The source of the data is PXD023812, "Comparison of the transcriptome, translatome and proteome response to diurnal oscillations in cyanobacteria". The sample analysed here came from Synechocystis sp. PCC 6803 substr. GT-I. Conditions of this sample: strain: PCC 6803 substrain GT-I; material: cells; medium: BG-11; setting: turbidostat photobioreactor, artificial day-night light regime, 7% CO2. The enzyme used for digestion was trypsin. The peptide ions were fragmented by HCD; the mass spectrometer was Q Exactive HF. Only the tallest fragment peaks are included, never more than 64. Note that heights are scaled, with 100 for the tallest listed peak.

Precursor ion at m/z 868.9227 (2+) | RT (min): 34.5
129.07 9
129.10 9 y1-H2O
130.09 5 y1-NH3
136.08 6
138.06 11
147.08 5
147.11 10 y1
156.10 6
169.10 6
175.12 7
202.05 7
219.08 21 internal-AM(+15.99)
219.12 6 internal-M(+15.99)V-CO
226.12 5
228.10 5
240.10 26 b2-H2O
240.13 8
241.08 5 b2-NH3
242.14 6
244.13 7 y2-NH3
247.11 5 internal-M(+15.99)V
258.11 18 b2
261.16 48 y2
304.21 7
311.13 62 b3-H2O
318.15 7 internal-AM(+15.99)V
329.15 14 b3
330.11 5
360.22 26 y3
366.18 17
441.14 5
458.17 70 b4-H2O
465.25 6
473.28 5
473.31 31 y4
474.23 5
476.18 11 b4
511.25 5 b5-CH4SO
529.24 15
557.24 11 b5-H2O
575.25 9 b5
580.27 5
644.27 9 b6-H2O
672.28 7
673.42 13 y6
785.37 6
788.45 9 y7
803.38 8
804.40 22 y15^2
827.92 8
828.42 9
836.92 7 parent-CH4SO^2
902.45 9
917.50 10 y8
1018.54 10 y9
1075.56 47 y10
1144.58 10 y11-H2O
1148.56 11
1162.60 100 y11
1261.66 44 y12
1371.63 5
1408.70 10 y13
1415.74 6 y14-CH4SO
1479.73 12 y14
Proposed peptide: EQAM(+15.99)VSGTEDSILVNK (near certain, 99%)
Matched intensity: 77%
Bonds covered: 14 of 15
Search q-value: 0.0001
Protein match: Iron-sulfur cluster assembly SufBD family protein slr0076 (slr0076, Q55792)
Location: 28-43
Protein's organism: Synechocystis sp.
Precursor neutral mass: 1735.831 Da